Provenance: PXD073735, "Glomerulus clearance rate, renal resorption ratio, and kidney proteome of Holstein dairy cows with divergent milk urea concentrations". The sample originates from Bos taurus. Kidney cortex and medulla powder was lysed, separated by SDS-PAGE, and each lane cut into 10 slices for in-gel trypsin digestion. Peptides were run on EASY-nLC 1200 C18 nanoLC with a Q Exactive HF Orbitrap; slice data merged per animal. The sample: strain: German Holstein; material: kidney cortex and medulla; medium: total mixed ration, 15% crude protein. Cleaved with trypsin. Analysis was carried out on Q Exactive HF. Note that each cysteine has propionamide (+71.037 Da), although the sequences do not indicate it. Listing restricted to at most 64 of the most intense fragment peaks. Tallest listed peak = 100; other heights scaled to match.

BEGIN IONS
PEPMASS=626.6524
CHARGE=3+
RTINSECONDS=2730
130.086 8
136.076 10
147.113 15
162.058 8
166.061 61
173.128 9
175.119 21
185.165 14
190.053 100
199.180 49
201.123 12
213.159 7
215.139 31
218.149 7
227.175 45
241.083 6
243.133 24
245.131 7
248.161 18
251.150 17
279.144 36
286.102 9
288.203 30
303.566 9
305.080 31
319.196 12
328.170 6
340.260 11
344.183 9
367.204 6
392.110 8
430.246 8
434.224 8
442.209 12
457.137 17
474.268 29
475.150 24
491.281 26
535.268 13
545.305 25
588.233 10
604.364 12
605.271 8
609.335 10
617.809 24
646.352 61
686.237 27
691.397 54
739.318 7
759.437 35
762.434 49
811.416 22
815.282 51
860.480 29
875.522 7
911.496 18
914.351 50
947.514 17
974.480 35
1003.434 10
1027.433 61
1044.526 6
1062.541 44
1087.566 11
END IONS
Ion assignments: 130.086 = y1-NH3, 147.113 = y1, 201.123 = y2-NH3, 215.139 = a2, 218.149 = y2, 243.133 = b2, 319.196 = y3, 344.183 = b3, 491.281 = y5, 604.364 = y6, 691.397 = y7, 762.434 = y8, 875.522 = y9, 1003.434 = b9, 1087.566 = y11-NH3
Best hit: LETTSNQDNLASITATAK, probability 0.99
Elemental formula: C77H132N22O32 | Theoretical neutral mass: 1876.9378 Da | Intensity explained: 20% | Backbone bonds with an ion: 10 of 17 | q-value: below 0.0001 | Protein match: Integrin alpha-6 (ITGA6, E1BFQ6) | Protein's organism: Bos taurus